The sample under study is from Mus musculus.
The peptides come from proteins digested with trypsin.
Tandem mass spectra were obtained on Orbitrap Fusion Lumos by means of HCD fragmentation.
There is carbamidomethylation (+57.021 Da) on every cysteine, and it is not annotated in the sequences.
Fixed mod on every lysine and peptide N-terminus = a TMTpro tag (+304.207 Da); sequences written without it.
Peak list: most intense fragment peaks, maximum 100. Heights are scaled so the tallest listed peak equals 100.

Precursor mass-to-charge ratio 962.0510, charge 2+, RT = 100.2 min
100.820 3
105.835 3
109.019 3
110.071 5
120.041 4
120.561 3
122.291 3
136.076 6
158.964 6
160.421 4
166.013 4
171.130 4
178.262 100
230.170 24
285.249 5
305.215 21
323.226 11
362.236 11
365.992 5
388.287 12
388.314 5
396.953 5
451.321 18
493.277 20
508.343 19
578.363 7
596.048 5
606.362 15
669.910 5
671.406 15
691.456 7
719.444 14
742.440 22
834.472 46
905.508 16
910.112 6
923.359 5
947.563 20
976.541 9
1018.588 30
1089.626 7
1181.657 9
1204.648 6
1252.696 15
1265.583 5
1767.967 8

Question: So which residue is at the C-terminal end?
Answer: Lysine, written K.

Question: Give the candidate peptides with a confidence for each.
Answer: GMLLDLAYAYGK
How sure: 0.99
Runners-up: none found

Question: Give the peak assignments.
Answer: 136.08: Imm-Y, 305.22: intact tag, 362.24: b1, 451.32: y1, 493.28: b2, 508.34: y2, 578.36: a3, 606.36: b3, 671.41: y3, 719.44: b4, 742.44: y4, 834.47: b5, 905.51: y5, 947.56: b6, 976.54: y6, 1018.59: b7, 1089.63: y7, 1181.66: b8, 1204.65: y8, 1252.70: b9

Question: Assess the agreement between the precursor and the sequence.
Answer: Error +2.2 ppm vs. calculated m/z 962.0489.

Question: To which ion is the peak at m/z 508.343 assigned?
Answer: That peak, m/z 508.343, is y2: the last 2 residues (GK), charge 1+.